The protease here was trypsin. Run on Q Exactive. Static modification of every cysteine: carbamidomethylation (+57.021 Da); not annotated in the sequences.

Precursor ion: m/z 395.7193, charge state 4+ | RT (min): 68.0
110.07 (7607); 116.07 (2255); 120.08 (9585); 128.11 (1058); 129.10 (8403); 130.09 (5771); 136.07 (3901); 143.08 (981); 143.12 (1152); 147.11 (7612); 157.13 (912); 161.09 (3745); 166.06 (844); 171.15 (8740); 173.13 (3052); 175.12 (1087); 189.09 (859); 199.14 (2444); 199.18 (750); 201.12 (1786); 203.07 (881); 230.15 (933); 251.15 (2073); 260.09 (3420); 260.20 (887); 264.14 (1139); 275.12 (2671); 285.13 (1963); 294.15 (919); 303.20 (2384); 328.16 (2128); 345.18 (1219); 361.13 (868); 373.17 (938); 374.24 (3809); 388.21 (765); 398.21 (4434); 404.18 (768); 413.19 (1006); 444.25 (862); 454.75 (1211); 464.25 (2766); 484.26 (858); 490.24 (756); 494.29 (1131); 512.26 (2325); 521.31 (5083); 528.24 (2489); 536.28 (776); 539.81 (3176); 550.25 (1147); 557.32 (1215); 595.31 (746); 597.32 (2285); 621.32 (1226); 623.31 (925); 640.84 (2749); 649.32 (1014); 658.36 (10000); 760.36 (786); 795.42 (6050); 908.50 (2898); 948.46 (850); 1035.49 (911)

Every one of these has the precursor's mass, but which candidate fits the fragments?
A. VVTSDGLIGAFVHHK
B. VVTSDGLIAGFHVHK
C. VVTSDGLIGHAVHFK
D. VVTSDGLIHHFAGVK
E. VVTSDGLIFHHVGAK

It is D, VVTSDGLIHHFAGVK.

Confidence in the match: 99%
Ion assignments: y1 +K (147.11), y3 +GV (303.20), y4 +A (374.24), y5 +F (521.31), y6 +H (658.36), y7 +H (795.42), y7^2+ (398.21), y8 +I (908.50), y8^2+ (454.75), y10^2+ +GL (539.81), y11^2+ +D (597.32), y12^2+ +S (640.84), b2 +VV (199.14), y1-H2O (129.10), y1-NH3 (130.09), a2 (171.15), int TS-CO (161.09), int VT-CO (173.13), int TS (189.09), int VT (201.12), int SD (203.07), int IH (251.15), int SDG (260.09), int HH (275.12), int HF (285.13), int TSDG (361.13), int SDGL (373.17), int IHH (388.21), int HFAG (413.19), imm(H) (110.07), imm(F) (120.08)